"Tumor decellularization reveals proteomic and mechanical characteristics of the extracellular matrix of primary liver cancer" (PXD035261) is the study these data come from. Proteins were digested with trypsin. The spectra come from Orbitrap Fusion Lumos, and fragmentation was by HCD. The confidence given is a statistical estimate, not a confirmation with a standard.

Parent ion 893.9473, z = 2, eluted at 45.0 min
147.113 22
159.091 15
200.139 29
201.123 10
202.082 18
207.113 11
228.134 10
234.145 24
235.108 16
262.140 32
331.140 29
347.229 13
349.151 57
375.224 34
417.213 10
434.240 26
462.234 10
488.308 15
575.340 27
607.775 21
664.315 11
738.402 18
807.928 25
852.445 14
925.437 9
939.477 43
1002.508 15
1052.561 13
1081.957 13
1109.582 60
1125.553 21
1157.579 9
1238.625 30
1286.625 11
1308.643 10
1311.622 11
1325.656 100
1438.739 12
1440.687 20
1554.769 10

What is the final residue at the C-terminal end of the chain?
K = lysine.

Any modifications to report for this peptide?
Negative.

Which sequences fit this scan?
FSNISEGLSNYSIIDK
Confidence: secure
Other possibilities: none

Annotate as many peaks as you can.
y1 = 147.113, internal NI-CO = 200.139, internal IS = 201.123, internal SN = 202.082, a2 = 207.113, internal NI = 228.134, b2 = 235.108, y2 = 262.140, b3-H2O = 331.140, b3 = 349.151, y3 = 375.224, a4 = 434.240, b4 = 462.234, y4 = 488.308, y5 = 575.340, y6 = 738.402, y7 = 852.445, y8 = 939.477, y9 = 1052.561, y10 = 1109.582, y11 = 1238.625, y12 = 1325.656, y13 = 1438.739

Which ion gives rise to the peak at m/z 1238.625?
m/z: 1238.625 | Ion: y11 | Description: the last 11 residues (EGLSNYSIIDK), charge 1+